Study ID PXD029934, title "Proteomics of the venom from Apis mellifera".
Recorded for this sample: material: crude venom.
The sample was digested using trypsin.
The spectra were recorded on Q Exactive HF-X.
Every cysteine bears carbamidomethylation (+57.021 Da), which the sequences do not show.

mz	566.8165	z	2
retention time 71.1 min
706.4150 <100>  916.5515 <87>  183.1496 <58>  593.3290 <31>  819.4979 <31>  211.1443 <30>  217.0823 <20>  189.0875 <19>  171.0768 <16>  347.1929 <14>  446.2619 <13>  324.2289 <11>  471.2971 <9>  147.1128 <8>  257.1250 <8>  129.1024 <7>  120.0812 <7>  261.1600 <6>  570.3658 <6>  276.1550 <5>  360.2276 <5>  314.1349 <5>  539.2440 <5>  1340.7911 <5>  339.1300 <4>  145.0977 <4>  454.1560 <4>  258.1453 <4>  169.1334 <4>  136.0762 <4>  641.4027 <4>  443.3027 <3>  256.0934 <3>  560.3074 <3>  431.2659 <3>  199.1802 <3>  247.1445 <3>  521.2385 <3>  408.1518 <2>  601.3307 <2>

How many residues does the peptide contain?
10 residues in total.

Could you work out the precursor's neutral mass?
1131.618 Da, found by subtracting 1.00728 from the m/z and multiplying the difference by 2.

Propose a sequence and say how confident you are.
- TDPILFVAEK	0.99

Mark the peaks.
120.08 Imm-F, 129.10 y1-H2O, 147.11 y1, 183.15 internal-PI-CO, 189.09 a2, 211.14 internal-PI, 217.08 b2, 247.14 internal-FV, 258.15 y2-H2O, 261.16 internal-LF, 276.16 y2, 314.13 b3, 324.23 internal-PIL, 347.19 y3, 360.23 internal-LFV, 431.27 internal-LFVA, 446.26 y4, 471.30 internal-PILF, 570.37 internal-PILFV, 593.33 y5, 641.40 internal-PILFVA, 706.42 y6, 819.50 y7, 916.55 y8

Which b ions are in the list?
b2 and b3.